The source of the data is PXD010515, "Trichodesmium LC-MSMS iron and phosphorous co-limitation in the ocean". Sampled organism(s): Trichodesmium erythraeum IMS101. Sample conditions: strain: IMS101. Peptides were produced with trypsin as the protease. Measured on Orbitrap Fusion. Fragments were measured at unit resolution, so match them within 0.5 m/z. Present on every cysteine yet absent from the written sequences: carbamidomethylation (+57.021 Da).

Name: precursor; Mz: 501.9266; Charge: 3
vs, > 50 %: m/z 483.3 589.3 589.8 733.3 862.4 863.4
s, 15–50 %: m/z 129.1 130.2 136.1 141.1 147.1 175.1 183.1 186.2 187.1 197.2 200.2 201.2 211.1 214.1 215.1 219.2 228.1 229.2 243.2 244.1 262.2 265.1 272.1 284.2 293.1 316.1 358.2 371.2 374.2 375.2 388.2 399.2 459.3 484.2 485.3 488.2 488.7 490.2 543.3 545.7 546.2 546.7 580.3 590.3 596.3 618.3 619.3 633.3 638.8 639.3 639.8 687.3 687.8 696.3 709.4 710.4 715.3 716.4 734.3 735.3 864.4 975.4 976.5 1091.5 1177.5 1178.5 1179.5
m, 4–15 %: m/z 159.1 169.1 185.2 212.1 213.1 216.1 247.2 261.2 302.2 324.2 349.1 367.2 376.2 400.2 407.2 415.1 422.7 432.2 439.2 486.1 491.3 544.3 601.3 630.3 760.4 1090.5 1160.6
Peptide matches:
- LNVSDLEDKDISR (99%)
PTMs: none; Molecular formula: C62H106N18O25; Calculated mass: 1502.7577 Da; Precursor mass error: +0.2 ppm; Cleavages seen: 12 of 12; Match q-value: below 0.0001; Protein match: Heat shock protein DnaJ-like (Tery_5067, Q10UV3); Position in protein: 489-501; Order taken from the database: none
Annotated peaks:
175.1  y1
228.1  b2
244.1  y2-18
262.2  y2
367.2  y6^2+
375.2  y3
376.2  y3 isotope
488.2  y8^2+
490.2  y4
491.3  y4 isotope
546.2  y9^2+
589.3  y10^2+
601.3  y5-17
618.3  y5
639.3  y11^2+
696.3  y12^2+
733.3  y6
862.4  y7
975.4  y8
976.5  y8 isotope
1090.5  y9
1177.5  y10